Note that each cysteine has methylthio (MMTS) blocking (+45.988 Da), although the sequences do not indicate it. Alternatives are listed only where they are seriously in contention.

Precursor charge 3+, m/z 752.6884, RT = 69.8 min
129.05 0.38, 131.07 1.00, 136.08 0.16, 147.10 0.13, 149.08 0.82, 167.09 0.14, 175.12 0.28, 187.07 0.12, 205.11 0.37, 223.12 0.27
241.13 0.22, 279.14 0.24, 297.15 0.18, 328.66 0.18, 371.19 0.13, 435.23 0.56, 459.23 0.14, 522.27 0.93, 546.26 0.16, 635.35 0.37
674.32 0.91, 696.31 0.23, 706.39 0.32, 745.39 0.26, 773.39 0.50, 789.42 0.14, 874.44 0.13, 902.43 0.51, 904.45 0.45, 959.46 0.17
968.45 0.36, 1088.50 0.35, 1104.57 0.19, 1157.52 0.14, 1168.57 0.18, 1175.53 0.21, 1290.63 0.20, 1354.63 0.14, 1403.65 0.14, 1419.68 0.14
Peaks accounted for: y1 at 175.12; y3 at 435.23; y4 at 522.27; y5 at 635.35; y6 at 706.39; y8 at 968.45; y10 at 1168.57; y12 at 1354.63; b5 at 459.23; b6 at 546.26; b7 at 674.32; b8 at 773.39; b9 at 902.43; b10 at 959.46; b11 at 1088.50; b12 at 1175.53; b14 at 1403.65; y7-CH4SO at 789.42; y8-CH4SO at 904.45; y10-CH4SO at 1104.57; y12-CH4SO at 1290.63; y13-CH4SO at 1419.68; b7-H2O++ at 328.66; b12-H2O at 1157.52; a8 at 745.39; a9 at 874.44; EG internal at 187.07; immonium Y at 136.08
Possible sequences:
1. RGSASSQVEGESLDM[+15.9949]ALSPYR: very high, 99%
Modifications: oxidation on M15; Monoisotopic mass: 2255.0488 Da; Precursor mass error: -2.4 ppm; Matched intensity: 67%; Backbone bonds with an ion: 15 of 20; Precursor neutral mass: 2255.043 Da

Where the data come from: The sample derives from Marchantia polymorpha. Proteolysis was carried out with trypsin. Precursors were fragmented using HCD; instrument: Orbitrap Exploris 480.